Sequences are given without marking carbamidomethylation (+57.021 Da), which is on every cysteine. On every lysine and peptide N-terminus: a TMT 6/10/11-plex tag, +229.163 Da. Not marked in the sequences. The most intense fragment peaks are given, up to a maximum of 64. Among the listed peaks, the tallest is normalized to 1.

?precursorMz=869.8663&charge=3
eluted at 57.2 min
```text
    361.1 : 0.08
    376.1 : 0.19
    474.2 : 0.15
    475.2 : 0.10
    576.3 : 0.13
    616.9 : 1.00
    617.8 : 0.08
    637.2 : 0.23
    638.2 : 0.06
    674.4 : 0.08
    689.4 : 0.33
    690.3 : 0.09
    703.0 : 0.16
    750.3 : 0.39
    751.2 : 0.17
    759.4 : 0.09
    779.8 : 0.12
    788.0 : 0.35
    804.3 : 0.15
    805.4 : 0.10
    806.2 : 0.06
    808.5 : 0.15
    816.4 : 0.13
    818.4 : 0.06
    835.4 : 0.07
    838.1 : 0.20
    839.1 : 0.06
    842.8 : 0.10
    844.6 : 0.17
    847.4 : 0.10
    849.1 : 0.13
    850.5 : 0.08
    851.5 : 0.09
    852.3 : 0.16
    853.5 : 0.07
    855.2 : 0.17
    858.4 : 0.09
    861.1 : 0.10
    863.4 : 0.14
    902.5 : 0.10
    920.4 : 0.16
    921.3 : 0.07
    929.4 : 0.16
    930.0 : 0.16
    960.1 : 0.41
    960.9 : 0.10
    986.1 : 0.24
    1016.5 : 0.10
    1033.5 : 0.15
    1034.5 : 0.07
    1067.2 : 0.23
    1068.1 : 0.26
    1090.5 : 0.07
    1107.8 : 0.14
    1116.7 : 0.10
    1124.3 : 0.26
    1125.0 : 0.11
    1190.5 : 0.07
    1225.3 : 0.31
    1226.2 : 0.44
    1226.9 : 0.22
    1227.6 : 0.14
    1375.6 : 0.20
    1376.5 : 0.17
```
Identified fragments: 361.1 -> b_1; 376.1 -> y_1; 474.2 -> b_2; 475.2 -> y_2; 576.3 -> y_3; 616.9 -> y_7^2+; 637.2 -> b_3; 638.2 -> b_3 isotope; 674.4 -> y_8^2+; 689.4 -> y_4; 690.3 -> y_4 isotope; 703.0 -> y_9^2+; 750.3 -> b_4; 751.2 -> b_4 isotope; 759.4 -> y_10^2+; 788.0 -> y_11^2+; 804.3 -> y_5; 844.6 -> y_12^2+; 863.4 -> b_5; 902.5 -> b_13^2+; 920.4 -> b_6; 921.3 -> b_6 isotope; 929.4 -> y_14^2+; 960.1 -> b_14^2+; 986.1 -> y_15^2+; 1016.5 -> b_15^2+; 1033.5 -> b_7; 1034.5 -> b_7 isotope; 1067.2 -> b_16^2+; 1068.1 -> y_16^2+; 1090.5 -> b_8; 1107.8 -> b_17-H2O^2+; 1116.7 -> b_17^2+; 1124.3 -> y_17^2+; 1375.6 -> b_11; 1376.5 -> b_11 isotope
Rank 1: MLYLIGLGLGDAKDITVK (0.99)
Modifications: only the fixed ones; Formula: C112[13C]12H210N23[15N]3O31S; Theoretical neutral mass: 2606.5690 Da; Share of listed intensity explained: 65%; Bonds covered: 16 of 17; Protein's organism: Homo sapiens; Neutral mass: 2606.577 Da; Order not shown by the fragments: A12-K13

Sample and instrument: Organism: Homo sapiens. Proteomes of 54 non-small cell lung cancer cell lines, classed by measured migration speed, were profiled to find genes whose expression differs between fast- and slow-migrating cells. Cell lines were multiplexed with TMT10plex together with a pooled reference, and each plex was fractionated before LC-MS. The enzyme used for digestion was trypsin. Spectra were recorded on Orbitrap Fusion Lumos using CID fragmentation. MS2 resolution: low (0.5 m/z tolerance).